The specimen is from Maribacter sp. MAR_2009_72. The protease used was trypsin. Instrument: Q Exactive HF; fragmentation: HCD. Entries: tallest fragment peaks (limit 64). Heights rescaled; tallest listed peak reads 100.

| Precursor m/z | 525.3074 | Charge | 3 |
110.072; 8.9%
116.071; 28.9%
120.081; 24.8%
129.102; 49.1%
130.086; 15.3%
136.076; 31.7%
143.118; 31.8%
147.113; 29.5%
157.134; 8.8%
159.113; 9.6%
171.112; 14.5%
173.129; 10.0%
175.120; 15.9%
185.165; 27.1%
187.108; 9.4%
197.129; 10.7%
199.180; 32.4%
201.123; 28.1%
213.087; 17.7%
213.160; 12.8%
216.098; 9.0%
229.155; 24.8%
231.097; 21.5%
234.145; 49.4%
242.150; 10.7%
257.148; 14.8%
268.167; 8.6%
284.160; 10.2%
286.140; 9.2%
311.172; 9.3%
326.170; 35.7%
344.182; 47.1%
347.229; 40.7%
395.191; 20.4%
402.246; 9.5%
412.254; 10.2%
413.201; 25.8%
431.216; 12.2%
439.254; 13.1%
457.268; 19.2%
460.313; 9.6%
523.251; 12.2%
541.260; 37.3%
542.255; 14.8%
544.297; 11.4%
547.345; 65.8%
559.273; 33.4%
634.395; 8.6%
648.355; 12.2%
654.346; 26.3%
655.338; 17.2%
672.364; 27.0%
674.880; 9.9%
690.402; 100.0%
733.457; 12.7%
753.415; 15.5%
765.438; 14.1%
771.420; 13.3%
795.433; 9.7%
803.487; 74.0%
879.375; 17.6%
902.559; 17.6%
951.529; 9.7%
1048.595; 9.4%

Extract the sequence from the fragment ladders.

A neutral mass of 1572.900 Da follows from the precursor at m/z 525.3074 with charge 3+.

Start at 19.018 (water plus a proton) and follow the y series from the C-terminus:
y1 147.113: +128.095 = K
y2 234.145: +87.032 = S
y3 347.229: +113.084 = L/I
y4 460.313: +113.084 = L/I
y5 547.345: +87.032 = S
y6 690.402: +143.057 = E(+14.02)
y7 803.487: +113.085 = L/I
y8 902.559: +99.072 = V
From the final y ion to the full peptide (MH+): 671.35 = a gap, not read here

b ladder (N-terminus first), start = proton (1.007):
b2 216.098: +215.091 = possibly N + T, or Q + S
b? 559.273: +343.175 = a gap, not read here
b? 771.420: +212.147 = possibly L/I + V

Across the two ladders, b 559.273 to the complement of y 902.559: 113.08 = L/I

The steps fix [215.091][343.175]LVLE[+14.0157]SLLSK, where a mass stands for residues that they leave open. Leu and Ile weigh the same, so both are written L.

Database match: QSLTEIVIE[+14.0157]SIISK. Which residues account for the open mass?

The gap of 215.091 is QS, calculated 215.091.
The gap of 343.175 is LTE, calculated 343.174.
Calculated mass 1572.897 Da; observed 1572.900 Da.

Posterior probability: 0.90
Explained peaks:
129.102,y1-H2O
130.086,y1-NH3
147.113,y1
173.129,SL-CO internal
185.165,IV-CO internal
201.123,SL internal
213.087,TE-H2O internal
213.160,IV internal
216.098,b2
229.155,IE[+14.0157]-CO internal
231.097,TE internal
234.145,y2
257.148,IE[+14.0157] internal
311.172,b3-H2O
326.170,LTE-H2O internal
344.182,LTE internal
347.229,y3
402.246,y7 2+
413.201,b4-NH3
431.216,SLTE internal
457.268,LTEI internal
460.313,y4
541.260,b5-H2O
547.345,y5
559.273,b5
654.346,b6-H2O
690.402,y6
753.415,b7-H2O
771.420,b7
803.487,y7
902.559,y8